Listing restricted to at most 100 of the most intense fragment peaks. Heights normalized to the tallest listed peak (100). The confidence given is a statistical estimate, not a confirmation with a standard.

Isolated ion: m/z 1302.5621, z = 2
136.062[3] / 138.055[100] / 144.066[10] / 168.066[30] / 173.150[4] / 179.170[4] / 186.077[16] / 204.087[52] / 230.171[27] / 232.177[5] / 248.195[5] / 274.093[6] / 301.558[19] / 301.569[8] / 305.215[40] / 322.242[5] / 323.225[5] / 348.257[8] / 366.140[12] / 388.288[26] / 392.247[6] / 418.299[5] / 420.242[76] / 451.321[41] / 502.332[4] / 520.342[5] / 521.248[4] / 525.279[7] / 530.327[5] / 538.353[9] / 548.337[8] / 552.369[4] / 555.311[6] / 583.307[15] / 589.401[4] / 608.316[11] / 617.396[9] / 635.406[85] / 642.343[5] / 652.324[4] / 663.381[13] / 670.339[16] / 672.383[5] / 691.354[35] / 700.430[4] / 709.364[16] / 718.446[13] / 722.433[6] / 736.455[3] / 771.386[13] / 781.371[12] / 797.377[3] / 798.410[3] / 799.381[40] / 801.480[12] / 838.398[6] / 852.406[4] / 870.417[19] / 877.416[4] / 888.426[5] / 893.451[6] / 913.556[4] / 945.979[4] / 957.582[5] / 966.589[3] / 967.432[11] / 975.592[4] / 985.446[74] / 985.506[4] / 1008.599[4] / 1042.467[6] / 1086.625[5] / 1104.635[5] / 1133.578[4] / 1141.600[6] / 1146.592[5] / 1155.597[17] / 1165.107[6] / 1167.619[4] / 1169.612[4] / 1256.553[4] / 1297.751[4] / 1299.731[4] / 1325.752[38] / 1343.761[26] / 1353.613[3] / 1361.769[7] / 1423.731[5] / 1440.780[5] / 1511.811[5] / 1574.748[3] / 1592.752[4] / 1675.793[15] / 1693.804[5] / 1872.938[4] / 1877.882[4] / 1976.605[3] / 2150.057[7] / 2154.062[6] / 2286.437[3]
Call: [+304.2071]-DYSEADGLS[+79.9663]ERT[+79.9663]T[+79.9663]PSK[+304.2071]
P(correct): 95%
Close rivals: none close
Modifications: a TMTpro tag on the N-terminus, phosphorylation on S9, phosphorylation on T12, phosphorylation on T13 and a TMTpro tag on K16
Calculated mass: 2603.1092 Da
Explained intensity: 41%
Backbone bonds with an ion: 10 of 15
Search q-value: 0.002
Neutral mass: 2603.110 Da
Order taken from the database: L8-T13
Interpreted peaks: 305.215: intact tag, 392.247: a1+, 420.242: b1+, 451.321: y1+, 520.342: y2-H2O+, 538.353: y2+, 555.311: a2+, 583.307: b2+, 617.396: y3-H2O+, 635.406: y3+, 642.343: a3+, 652.324: b3-H2O+, 670.339: b3+, 718.446: y4-H3PO4+, 771.386: a4+, 781.371: b4-H2O+, 798.410: y4-H2O+, 799.381: b4+, 852.406: b5-H2O+, 870.417: b5+, 967.432: b6-H2O+, 985.446: b6+, 1042.467: b7+, 1353.613: b10-H3PO4+

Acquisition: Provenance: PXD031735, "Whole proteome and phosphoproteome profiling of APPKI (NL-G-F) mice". Species sampled: Mus musculus. Recorded for this sample: material: brain. Cleaved with trypsin. Which instrument and fragmentation? Q Exactive HF and HCD.